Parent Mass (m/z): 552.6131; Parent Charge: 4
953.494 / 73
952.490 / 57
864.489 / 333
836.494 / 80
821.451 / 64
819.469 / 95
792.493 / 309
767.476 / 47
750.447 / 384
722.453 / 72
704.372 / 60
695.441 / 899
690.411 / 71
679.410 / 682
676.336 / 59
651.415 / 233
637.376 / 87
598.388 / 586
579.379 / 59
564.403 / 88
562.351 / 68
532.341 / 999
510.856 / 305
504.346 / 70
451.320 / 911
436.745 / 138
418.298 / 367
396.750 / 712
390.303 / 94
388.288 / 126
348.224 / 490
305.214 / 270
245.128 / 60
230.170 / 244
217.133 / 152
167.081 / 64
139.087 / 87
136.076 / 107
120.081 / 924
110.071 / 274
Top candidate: (tmtpro)-LGLK(tmtpro)PLEVNAIK(tmtpro) (confidence 90%)
Modifications: a TMTpro tag on the N-terminus, a TMTpro tag on K4 and a TMTpro tag on K12
Theoretical neutral mass: 2206.4235 Da
Precursor error: -0.1 ppm
Share of listed intensity explained: 19%
Protein: U4/U6.U5 tri-snRNP-associated protein 1 (SART1, O43290)
Location: 130-141
What each peak is: 451.320 y1, 418.298 b1, 510.856 b4 2+, 305.214 intact tag, 390.303 a1, 564.403 y2
Likely co-fragmented peptide: (tmtpro)-LNFANPPFK(tmtpro) (3+), giving 532.341 b2, 598.388 y2, 679.410 b3, 695.441 y3, 750.447 b4, 792.493 y4, 864.489 b5

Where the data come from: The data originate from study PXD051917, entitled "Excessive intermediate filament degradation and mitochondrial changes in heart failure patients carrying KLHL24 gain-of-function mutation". Sample: Homo sapiens. Peptides were generated by digestion with trypsin. Instrument used: Orbitrap Exploris 480. Fragmentation used: HCD.